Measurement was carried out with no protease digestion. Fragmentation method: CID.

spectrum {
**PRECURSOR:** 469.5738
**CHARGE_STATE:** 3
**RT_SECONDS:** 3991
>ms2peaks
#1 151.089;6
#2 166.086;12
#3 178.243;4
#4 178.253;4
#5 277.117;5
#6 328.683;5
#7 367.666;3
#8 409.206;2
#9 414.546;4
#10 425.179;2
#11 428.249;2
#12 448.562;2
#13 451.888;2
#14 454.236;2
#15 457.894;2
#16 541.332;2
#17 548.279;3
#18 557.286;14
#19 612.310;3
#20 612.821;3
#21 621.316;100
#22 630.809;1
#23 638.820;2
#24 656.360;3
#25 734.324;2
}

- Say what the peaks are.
    166.086 y1
  428.249 b4
  541.332 b5
  656.360 b6
  328.683 b6^2
  557.286 b9^2
  621.316 b10^2
  277.117 y2-17
  734.324 y5-17
  367.666 y5-17^2
  425.179 y6-17^2
  548.279 b9-18^2
  612.310 b10-18^2

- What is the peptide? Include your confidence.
  KALDLDDRWQF
Reliability: 0.99
Runners-up: none found

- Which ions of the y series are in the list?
  y1.

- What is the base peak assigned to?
  m/z 621.316 is labelled b10^2, which refers to the first 10 residues (KALDLDDRWQ), charge 2+.